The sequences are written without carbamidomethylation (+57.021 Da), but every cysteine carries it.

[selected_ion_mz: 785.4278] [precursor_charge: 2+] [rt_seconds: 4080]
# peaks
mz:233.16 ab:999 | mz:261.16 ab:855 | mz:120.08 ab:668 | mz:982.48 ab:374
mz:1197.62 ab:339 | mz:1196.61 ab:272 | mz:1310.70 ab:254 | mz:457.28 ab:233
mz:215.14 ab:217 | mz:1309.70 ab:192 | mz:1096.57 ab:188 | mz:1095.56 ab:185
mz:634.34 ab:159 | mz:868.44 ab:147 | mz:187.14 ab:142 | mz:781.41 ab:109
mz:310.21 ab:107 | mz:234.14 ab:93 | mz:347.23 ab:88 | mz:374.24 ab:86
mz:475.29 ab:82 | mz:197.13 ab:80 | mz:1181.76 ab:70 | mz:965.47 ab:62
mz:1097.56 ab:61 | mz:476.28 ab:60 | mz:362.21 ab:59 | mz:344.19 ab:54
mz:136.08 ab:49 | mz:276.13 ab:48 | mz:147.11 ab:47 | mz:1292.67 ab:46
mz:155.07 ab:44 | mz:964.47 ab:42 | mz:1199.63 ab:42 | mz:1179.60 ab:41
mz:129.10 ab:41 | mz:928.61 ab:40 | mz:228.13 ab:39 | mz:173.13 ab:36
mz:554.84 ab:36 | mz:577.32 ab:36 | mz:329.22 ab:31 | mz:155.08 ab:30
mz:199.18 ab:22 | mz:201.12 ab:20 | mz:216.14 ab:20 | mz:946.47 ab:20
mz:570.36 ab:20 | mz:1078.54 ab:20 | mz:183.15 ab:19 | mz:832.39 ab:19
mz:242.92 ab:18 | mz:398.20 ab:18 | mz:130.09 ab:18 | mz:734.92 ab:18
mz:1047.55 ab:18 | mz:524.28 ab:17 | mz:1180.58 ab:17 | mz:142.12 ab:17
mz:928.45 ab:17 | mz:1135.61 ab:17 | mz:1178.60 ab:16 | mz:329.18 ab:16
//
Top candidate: FIITINSFGTELSK
Estimated confidence: medium
Alternatives: FIITLNSFGTELSK (very low)
Mass alone cannot separate the I and L versions.
Observed mass: 1568.841 Da
Labelled peaks (first sequence):
147.11  y1
234.14  y2
347.23  y3
577.32  y5
634.34  y6
781.41  y7
868.44  y8
982.48  y9
1095.56  y10
1196.61  y11
1309.70  y12
261.16  b2
374.24  b3
475.29  b4
129.10  y1-H2O
130.09  y1-NH3
216.14  y2-H2O
329.22  y3-H2O
964.47  y9-H2O
1078.54  y10-NH3
1178.60  y11-H2O
1179.60  y11-NH3
1292.67  y12-NH3
457.28  b4-H2O
570.36  b5-H2O
233.16  a2
173.13  internal-LS-CO
187.14  internal-IT-CO
197.13  internal-IT-H2O
201.12  internal-LS
215.14  internal-IT
228.13  internal-IN
329.18  internal-TIN
120.08  F immonium
1096.57  y10 M+1
1197.62  y11 M+1
1310.70  y12 M+1

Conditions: This one is from Homo sapiens. Sample conditions: strain: HCA2-hTert; material: primary fibroblasts; genotype: ATG5 knockout; treatment: heavy SILAC labeling (13C6 Arg, 13C6 Lys); time: 4 days of labeling; medium: SILAC MEM with 15% dialyzed FBS; setting: confluent quiescent culture; fraction: 8. Fragmentation = HCD.